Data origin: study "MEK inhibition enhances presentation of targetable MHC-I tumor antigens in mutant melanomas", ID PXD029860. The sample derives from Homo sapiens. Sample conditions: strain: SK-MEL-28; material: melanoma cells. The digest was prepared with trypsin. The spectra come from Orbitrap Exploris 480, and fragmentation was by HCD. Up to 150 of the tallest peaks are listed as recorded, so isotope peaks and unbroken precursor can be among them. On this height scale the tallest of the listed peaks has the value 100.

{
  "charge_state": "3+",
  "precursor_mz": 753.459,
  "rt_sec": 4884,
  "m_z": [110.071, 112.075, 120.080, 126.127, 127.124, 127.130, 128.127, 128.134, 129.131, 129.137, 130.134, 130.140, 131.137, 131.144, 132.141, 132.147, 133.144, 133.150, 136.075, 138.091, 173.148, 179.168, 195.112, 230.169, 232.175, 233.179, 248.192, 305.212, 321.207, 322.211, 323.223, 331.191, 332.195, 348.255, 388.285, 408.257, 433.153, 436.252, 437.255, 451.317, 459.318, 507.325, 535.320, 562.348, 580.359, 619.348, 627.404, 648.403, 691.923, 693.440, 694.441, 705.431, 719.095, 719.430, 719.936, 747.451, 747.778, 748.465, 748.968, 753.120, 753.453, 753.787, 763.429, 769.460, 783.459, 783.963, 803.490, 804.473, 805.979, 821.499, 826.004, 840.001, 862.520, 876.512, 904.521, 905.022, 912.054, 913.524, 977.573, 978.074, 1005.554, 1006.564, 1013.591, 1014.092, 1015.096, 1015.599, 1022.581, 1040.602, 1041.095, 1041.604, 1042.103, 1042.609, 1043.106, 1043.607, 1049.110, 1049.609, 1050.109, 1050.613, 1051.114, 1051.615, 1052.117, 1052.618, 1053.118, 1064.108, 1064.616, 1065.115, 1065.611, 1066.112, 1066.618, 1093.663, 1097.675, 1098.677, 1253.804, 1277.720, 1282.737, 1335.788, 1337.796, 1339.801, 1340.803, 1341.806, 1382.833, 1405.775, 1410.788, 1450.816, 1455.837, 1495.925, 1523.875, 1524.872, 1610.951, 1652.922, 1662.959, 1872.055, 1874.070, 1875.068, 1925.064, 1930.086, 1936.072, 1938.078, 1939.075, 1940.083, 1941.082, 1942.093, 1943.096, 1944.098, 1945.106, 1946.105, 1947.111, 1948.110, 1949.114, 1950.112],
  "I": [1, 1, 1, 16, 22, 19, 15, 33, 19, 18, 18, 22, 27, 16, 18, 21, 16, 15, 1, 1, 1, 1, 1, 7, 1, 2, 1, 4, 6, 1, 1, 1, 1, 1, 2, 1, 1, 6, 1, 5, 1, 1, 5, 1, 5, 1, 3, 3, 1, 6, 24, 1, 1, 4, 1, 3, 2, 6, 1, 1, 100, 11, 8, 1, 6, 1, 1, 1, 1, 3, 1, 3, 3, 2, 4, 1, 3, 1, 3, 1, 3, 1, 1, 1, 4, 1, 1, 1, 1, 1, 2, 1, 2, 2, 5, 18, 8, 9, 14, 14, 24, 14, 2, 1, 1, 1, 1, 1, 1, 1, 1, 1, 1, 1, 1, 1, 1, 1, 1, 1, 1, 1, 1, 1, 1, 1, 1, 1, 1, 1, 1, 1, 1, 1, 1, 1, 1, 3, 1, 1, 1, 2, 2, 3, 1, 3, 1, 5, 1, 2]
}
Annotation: 451.32 y_1 +K(tmtpro), 580.36 y_2 +E, 693.44 y_3 +I, 821.50 y_4 +Q, 1253.80 y_5 +K(tmtpro), 627.40 y_5^2+, 1382.83 y_6 +E, 691.92 y_6^2+, 1495.93 y_7 +L, 748.47 y_7^2+, 1610.95 y_8 +D, 805.98 y_8^2+, 862.52 y_9^2+ +I, 912.05 y_10^2+ +V, 436.25 b_1 +(tmtpro)-M, 535.32 b_2 +V, 648.40 b_3 +I, 763.43 b_4 +D, 876.51 b_5 +L, 1005.55 b_6 +E, 719.43 b_7^2+ +K(tmtpro), 783.46 b_8^2+ +Q, 840.00 b_9^2+ +I, 904.52 b_10^2+ +E, 562.35 y_2-18, 803.49 y_4-18, 804.47 y_4-17, 408.26 a_1, 507.33 a_2, 747.45 prec-18^3+, 753.45 prec^3+, 305.21 intact tag, 126.13 reporter ion, 127.12 reporter ion, 127.13 reporter ion, 128.13 reporter ion, 128.13 reporter ion, 129.13 reporter ion, 129.14 reporter ion, 130.13 reporter ion, 130.14 reporter ion, 131.14 reporter ion, 131.14 reporter ion, 132.14 reporter ion, 132.15 reporter ion, 133.14 reporter ion, 133.15 reporter ion, 437.26 b_1 isotope, 719.94 b_7^2+ isotope, 748.97 y_7^2+ isotope, 753.79 prec^3+ isotope, 783.96 b_8^2+ isotope, 905.02 b_10^2+ isotope, 1006.56 b_6 isotope
Proposed sequence: (tmtpro)-MVIDLEK(tmtpro)QIEK(tmtpro) (99%)
Elemental formula: C83[13C]21H179N17[15N]6O28S
Calculated monoisotopic mass: 2257.3537 Da
Protein: Pre-mRNA-splicing factor SYF2 (SYF2, O95926)
Protein positions: 182-192
Organism: Homo sapiens
Observed mass: 2257.355 Da
Stretches of unproven order: none